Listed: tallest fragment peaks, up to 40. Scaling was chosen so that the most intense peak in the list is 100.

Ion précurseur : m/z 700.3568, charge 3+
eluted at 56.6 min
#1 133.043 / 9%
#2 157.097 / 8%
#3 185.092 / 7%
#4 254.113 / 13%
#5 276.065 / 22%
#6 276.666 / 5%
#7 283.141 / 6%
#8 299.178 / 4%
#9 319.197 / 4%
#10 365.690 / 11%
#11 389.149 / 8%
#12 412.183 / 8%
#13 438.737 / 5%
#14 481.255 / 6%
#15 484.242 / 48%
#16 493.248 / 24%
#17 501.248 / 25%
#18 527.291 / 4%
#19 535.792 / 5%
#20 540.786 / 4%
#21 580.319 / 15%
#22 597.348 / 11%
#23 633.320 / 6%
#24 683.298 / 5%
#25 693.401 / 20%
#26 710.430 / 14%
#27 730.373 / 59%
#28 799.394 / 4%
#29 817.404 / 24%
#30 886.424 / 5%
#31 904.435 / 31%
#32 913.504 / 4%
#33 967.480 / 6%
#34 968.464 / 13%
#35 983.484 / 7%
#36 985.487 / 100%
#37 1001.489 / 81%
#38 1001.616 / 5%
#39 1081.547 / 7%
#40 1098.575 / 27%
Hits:
- QGGRVVIC[Carbamidomethyl]DLPSSPGQETAK 0.90
Elemental formula: C87H147N27O31S; Error: +0.4 ppm; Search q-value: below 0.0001
Peak assignments: 133.043 -> immonium C(cam); 157.097 -> int. PS-CO; 185.092 -> int. PS; 276.065 -> int. C[Carbamidomethyl]D; 283.141 -> int. PGQ; 299.178 -> b6^2; 319.197 -> y3; 365.690 -> y7^2; 389.149 -> int. IC[Carbamidomethyl]D; 412.183 -> int. PGQE; 481.255 -> b5-NH3; 484.242 -> b9-H2O^2; 493.248 -> b9^2; 501.248 -> y10^2; 540.786 -> b10-H2O^2; 580.319 -> b6-NH3; 597.348 -> b6; 633.320 -> y6; 693.401 -> b7-NH3; 710.430 -> b7; 730.373 -> y7; 799.394 -> y8-H2O; 817.404 -> y8; 886.424 -> y9-H2O; 904.435 -> y9; 967.480 -> b9-H2O; 968.464 -> b9-NH3; 983.484 -> y10-H2O; 985.487 -> b9; 1001.489 -> y10; 1081.547 -> b10-NH3; 1098.575 -> b10

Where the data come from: The sample derives from Trichoplusia ni. Experimental condition: strain: High Five cells; material: purified recombinant human UBR4/KCMF1/CALM1 complex with copurified insect proteins; extract: HisTrap affinity and size-exclusion purification. Protein digestion was performed with trypsin. MS2 spectra: HCD, acquired on Orbitrap Exploris 480.